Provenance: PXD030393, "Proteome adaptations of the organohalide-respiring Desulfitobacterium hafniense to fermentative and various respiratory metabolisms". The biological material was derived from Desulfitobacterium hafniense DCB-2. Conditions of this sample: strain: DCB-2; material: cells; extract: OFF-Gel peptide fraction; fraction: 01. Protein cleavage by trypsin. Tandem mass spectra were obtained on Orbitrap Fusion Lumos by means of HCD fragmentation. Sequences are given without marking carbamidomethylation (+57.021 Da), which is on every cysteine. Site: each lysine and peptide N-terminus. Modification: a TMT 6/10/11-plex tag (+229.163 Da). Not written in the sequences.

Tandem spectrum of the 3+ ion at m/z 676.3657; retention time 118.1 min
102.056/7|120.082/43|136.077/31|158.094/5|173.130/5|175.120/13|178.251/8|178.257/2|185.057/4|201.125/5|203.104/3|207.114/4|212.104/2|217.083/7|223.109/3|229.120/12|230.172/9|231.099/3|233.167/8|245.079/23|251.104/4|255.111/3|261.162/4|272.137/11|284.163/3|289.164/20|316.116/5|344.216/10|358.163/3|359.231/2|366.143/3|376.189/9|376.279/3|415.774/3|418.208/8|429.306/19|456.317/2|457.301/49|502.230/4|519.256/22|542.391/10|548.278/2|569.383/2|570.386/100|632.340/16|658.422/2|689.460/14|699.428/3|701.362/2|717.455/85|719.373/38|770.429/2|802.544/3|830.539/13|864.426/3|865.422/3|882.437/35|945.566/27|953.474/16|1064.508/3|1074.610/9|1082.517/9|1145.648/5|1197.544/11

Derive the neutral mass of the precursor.
That works out to 2026.075 Da: (m/z − 1.00728) × 3.

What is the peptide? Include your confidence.
- GGILFIDEAYSLTENR: 99%

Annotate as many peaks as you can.
immonium E: 102.056
immonium F: 120.082
immonium Y: 136.077
y(1)-NH3+: 158.094
internal-SL-CO: 173.130
y(1)+: 175.120
internal-SL: 201.125
internal-TE-CO: 203.104
internal-DE-CO: 217.083
internal-YS-CO: 223.109
internal-ID: 229.120
cleaved tag: 230.172
internal-TE: 231.099
internal-LF-CO: 233.167
internal-DE: 245.079
internal-YS: 251.104
internal-LF: 261.162
y(2)-NH3+: 272.137
y(2)+: 289.164
internal-DEA: 316.116
b(2)+: 344.216
internal-IDE: 358.163
internal-FID: 376.189
y(3)+: 418.208
a(3)+: 429.306
b(3)+: 457.301
y(4)-NH3+: 502.230
y(4)+: 519.256
a(4)+: 542.391
b(4)+: 570.386
y(5)+: 632.340
a(5)+: 689.460
y(6)-H2O+: 701.362
b(5)+: 717.455
y(6)+: 719.373
a(6)+: 802.544
b(6)+: 830.539
y(7)-H2O+: 864.426
y(7)-H2O+ 13C: 865.422
y(7)+: 882.437
b(7)+: 945.566
y(8)+: 953.474
y(9)-H2O+: 1064.508
b(8)+: 1074.610
y(9)+: 1082.517
b(9)+: 1145.648
y(10)+: 1197.544

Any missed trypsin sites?
Zero missed sites.

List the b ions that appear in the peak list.
b2, b3, b4, b5, b6, b7, b8 and b9.

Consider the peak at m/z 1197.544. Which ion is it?
That's y(10)+ at m/z 1197.544, in other words the last 10 residues (DEAYSLTENR), charge 1+.

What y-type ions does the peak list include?
y1, y2, y3, y4, y5, y6, y7, y8, y9 and y10.